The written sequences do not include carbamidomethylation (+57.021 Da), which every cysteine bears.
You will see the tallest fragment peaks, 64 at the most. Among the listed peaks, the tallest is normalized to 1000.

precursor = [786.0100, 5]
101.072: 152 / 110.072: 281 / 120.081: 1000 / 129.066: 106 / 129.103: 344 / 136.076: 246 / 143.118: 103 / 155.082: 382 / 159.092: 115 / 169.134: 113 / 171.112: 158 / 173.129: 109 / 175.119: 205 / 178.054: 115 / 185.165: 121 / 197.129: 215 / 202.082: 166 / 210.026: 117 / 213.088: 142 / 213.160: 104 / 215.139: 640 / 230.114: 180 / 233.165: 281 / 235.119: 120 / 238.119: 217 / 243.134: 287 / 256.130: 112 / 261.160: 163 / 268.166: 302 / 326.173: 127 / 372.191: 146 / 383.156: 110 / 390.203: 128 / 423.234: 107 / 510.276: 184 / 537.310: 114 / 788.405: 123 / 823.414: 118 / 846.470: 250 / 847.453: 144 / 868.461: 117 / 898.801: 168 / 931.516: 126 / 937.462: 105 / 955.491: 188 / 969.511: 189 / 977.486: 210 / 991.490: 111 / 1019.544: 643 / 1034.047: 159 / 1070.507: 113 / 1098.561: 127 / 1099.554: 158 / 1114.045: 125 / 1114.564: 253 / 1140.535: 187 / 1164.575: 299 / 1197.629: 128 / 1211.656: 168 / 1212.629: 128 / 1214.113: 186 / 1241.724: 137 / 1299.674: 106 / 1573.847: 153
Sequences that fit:
  EIFISNITQANPGIVTCLENHPHKLETGQFLTFR isolated at M+1 | probable, 85%
  something unlisted | unlikely, 15%
Mods: only the fixed ones | Explained intensity: 44% | Cleavages seen: 16 of 33 | Species: Homo sapiens
Peak identities: 101.072 [imm. Q]; 110.072 [imm. H]; 120.081 [imm. F]; 175.119 [y1]; 215.139 [a2]; 243.134 [b2]; 268.166 [int. PGI]; 372.191 [b3-H2O]; 390.203 [b3]; 423.234 [y3]; 847.453 [y21+++]; 868.461 [y7]; 898.801 [y23+++]; 969.511 [y8]; 977.486 [y16++]; 1034.047 [y17++]; 1098.561 [y9]; 1099.554 [y9 isotope]; 1114.045 [y18++]; 1164.575 [y19++]; 1211.656 [y10]; 1214.113 [y20++]; 1573.847 [y13]

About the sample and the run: The sample derives from Homo sapiens. Digest: trypsin. Which fragmentation method? HCD.